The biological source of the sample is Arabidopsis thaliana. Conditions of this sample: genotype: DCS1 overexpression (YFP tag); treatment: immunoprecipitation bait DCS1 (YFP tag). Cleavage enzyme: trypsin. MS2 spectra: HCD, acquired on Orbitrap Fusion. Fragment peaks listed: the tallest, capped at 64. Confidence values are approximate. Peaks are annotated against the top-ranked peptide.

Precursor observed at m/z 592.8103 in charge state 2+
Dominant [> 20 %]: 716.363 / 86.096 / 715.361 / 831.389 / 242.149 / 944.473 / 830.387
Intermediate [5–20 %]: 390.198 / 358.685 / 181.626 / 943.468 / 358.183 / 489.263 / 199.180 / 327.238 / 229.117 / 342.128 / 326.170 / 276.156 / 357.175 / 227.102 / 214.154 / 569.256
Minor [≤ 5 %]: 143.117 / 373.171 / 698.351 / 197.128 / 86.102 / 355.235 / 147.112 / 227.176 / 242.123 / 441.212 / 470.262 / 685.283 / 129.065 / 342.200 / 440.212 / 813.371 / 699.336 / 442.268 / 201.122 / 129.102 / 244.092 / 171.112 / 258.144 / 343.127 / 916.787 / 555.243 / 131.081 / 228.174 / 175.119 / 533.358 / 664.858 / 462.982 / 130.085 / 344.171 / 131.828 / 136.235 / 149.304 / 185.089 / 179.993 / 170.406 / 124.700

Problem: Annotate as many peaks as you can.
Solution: 86.096 imm L/I, 715.361 y6, 242.149 b3, 830.387 y7, 390.198 y3, 943.468 y8, 358.183 y6²⁺, 489.263 y4, 199.180 int II-CO, 327.238 a4, 229.117 int ID, 342.128 int DPE, 326.170 int IDP, 276.156 y2, 227.102 int PE, 214.154 a3, 569.256 int PEVNE, 143.117 int GI-CO, 373.171 y3-NH3, 355.235 b4, 147.112 y1, 227.176 int II, 470.262 b5, 129.065 b2, 342.200 int IID, 440.212 int PEVN, 813.371 y7-NH3, 442.268 a5, 201.122 int ID-CO, 129.102 y1-H2O, 244.092 int NE, 171.112 int GI, 258.144 y2-H2O, 130.085 y1-NH3

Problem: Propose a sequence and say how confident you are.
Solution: AGIIDPEVNEK, confident